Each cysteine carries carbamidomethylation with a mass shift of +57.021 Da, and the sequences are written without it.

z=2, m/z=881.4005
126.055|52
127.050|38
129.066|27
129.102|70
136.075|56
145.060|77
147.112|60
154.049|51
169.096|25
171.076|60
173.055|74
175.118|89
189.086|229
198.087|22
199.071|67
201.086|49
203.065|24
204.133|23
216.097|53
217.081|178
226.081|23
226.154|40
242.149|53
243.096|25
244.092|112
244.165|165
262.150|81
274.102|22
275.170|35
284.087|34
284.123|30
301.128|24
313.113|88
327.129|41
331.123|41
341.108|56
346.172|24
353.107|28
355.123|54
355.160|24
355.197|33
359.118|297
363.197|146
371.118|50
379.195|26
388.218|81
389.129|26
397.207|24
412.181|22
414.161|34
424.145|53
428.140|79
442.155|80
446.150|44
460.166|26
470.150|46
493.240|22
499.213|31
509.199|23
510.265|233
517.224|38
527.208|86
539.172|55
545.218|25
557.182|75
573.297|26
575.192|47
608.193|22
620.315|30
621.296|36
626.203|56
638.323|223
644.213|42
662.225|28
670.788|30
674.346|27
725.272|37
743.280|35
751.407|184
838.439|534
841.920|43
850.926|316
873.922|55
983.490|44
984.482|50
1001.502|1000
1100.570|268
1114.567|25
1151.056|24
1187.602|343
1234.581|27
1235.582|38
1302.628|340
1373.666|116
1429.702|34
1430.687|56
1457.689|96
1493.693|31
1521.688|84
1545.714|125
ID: SEN[+0.9840]GADSVYSLQFTSR
Confidence: 80%
Alternatives: something unlisted (20%)
Observed mass: 1760.786 Da
Fragment matches:
| m/z | ion |
|---|---|
| 129.07 | int(GA) |
| 136.08 | imm. Y |
| 145.06 | int(N[+0.9840]G-CO) |
| 173.06 | int(N[+0.9840]G) |
| 175.12 | y1 |
| 189.09 | a2 |
| 199.07 | b2-H2O |
| 203.07 | int(DS) |
| 217.08 | b2 |
| 242.15 | int(LQ) |
| 244.09 | int(N[+0.9840]GA) |
| 262.15 | y2 |
| 274.10 | int(ADS) |
| 331.12 | int(GADS) |
| 346.17 | y3-NH3 |
| 359.12 | int(N[+0.9840]GAD) |
| 363.20 | y3 |
| 371.12 | b4-H2O |
| 389.13 | b4 |
| 442.16 | b5-H2O |
| 460.17 | b5 |
| 493.24 | y4-NH3 |
| 510.27 | y4 |
| 557.18 | b6-H2O |
| 575.19 | b6 |
| 620.32 | y5-H2O |
| 621.30 | y5-NH3 |
| 638.32 | y5 |
| 644.21 | b7-H2O |
| 662.23 | b7 |
| 743.28 | b8-H2O |
| 751.41 | y6 |
| 838.44 | y7 |
| 983.49 | y8-H2O |
| 984.48 | y8-NH3 |
| 1001.50 | y8 |
| 1100.57 | y9 |
| 1187.60 | y10 |
| 1302.63 | y11 |
| 1373.67 | y12 |
| 1430.69 | y13 |
| 1545.71 | y14 |

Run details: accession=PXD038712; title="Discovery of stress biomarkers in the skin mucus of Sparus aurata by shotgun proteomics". The sample is from Sparus aurata. Sample details: material: skin mucus; treatment: hypoxia. Proteins were digested with trypsin. Spectra from Q Exactive.